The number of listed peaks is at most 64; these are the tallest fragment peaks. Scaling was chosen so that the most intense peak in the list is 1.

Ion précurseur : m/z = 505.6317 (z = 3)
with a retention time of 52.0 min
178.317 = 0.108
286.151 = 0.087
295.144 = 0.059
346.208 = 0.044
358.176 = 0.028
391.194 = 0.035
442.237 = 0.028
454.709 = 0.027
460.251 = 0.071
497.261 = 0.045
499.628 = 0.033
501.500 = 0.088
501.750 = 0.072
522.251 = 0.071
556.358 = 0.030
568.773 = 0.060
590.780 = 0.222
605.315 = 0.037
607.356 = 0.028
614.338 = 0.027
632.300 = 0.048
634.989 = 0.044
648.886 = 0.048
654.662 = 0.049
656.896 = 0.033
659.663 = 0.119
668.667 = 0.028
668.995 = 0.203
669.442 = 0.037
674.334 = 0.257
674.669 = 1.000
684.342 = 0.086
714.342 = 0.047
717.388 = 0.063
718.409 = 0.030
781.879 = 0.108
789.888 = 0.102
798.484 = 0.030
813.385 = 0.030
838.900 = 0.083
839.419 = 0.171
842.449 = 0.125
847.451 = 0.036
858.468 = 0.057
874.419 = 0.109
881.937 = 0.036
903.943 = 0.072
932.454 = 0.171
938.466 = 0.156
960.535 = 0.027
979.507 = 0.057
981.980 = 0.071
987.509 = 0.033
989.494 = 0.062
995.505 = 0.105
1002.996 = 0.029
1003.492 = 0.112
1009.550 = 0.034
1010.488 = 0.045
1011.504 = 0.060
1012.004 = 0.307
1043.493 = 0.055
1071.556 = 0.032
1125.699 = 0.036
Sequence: TTNGTILEITPVKK, 90%
PTMs: none | Theoretical neutral mass: 1513.8716 Da | Error: +1.1 ppm | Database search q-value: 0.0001
Interpreted peaks:
391.19  c(4)+
499.63  p-H2O+++
556.36  z(5)+
648.89  z(12)++
656.90  y(12)++
669.44  z(6)+
718.41  c(7)+
798.48  z(7)+
847.45  c(8)+
960.54  c(9)+
1125.70  z(10)+

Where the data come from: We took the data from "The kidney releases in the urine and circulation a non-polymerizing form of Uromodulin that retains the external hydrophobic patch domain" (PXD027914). The sample: organism: Homo sapiens; method: Orbitrap Fusion Lumos, trypsin digest, EThcD. The proteins were cleaved with trypsin. Fragmentation was carried out by EThcD.